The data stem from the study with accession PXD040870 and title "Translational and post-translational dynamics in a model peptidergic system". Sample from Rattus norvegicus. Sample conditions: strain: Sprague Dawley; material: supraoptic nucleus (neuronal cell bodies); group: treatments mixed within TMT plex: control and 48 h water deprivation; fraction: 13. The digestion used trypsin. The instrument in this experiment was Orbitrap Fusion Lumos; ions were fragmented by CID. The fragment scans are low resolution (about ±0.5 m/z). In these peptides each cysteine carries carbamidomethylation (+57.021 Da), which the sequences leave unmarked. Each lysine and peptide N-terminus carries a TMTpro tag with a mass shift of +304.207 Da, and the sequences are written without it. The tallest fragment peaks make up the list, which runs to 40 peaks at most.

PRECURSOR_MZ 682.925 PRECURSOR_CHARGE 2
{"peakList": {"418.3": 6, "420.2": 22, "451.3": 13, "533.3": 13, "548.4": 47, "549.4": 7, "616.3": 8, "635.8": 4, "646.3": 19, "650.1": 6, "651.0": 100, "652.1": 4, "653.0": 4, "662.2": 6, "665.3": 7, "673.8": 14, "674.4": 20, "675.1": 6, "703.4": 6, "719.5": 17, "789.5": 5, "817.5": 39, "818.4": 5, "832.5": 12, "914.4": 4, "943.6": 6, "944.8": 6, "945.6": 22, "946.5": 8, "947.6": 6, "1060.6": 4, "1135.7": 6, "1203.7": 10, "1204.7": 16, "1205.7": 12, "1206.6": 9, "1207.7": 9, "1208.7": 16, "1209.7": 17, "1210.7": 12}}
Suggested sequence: DILGNPK
Match probability: 0.85
Runners-up: DLLGNPK [0.10]
The sequence fits with Ile and with Leu.
Mods: only the fixed ones
Calculated monoisotopic mass: 1363.8320 Da
Matched intensity: 47%
Bond coverage: 6 of 6
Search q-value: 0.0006
Peak labels for the first candidate: 420.2 b1; 451.3 y1; 533.3 b2; 548.4 y2; 549.4 y2 iso1; 646.3 b3; 662.2 y3; 673.8 parent-18(2+); 703.4 b4; 719.5 y4; 789.5 a5; 817.5 b5; 818.4 b5 iso1; 832.5 y5; 914.4 b6; 945.6 y6; 946.5 y6 iso1